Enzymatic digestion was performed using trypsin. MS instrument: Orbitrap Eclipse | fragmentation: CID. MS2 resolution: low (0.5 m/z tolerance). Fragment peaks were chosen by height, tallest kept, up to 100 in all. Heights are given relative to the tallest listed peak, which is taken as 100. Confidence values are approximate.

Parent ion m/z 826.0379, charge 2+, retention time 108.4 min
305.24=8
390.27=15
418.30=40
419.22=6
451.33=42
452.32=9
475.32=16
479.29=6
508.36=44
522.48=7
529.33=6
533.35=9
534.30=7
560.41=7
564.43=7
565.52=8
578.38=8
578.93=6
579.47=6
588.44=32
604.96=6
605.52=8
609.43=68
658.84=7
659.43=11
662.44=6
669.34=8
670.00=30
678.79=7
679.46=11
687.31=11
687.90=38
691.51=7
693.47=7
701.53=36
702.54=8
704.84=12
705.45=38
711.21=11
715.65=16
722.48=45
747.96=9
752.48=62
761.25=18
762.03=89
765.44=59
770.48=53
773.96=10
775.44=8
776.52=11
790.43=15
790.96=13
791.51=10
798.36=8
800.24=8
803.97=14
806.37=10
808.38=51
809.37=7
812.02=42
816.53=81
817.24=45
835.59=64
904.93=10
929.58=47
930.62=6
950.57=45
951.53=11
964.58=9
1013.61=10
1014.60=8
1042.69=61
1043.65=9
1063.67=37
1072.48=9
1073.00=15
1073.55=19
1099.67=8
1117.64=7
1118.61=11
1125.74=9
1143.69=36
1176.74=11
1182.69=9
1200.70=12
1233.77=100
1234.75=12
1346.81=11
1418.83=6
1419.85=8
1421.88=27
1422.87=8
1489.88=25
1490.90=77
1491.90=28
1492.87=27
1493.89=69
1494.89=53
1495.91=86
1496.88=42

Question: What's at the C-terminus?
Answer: Lysine, K.

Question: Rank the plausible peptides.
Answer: [+304.2071]-IGLLDLLTGK[+304.2071]
P(correct): 0.99
Competing matches: n/a

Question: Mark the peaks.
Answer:
* 451.33 = y1
* 508.36 = y2
* 609.43 = y3
* 722.48 = y4
* 835.59 = y5
* 950.57 = y6
* 1063.67 = y7
* 1176.74 = y8
* 1233.77 = y9
* 418.30 = b1
* 475.32 = b2
* 588.44 = b3
* 701.53 = b4
* 816.53 = b5
* 929.58 = b6
* 1042.69 = b7
* 1143.69 = b8
* 1200.70 = b9
* 1125.74 = b8-H2O
* 1182.69 = b9-H2O
* 390.27 = a1
* 560.41 = a3
* 817.24 = precursor-H2O(2+)
* 419.22 = b1 isotope
* 452.32 = y1 isotope
* 702.54 = b4 isotope
* 930.62 = b6 isotope
* 951.53 = y6 isotope
* 1043.65 = b7 isotope
* 1234.75 = y9 isotope

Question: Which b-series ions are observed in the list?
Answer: b1, b2, b3, b4, b5, b6, b7, b8 and b9.

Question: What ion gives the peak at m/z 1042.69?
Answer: At m/z 1042.69 the ion is b7, which denotes the first 7 residues (IGLLDLL), charge 1+.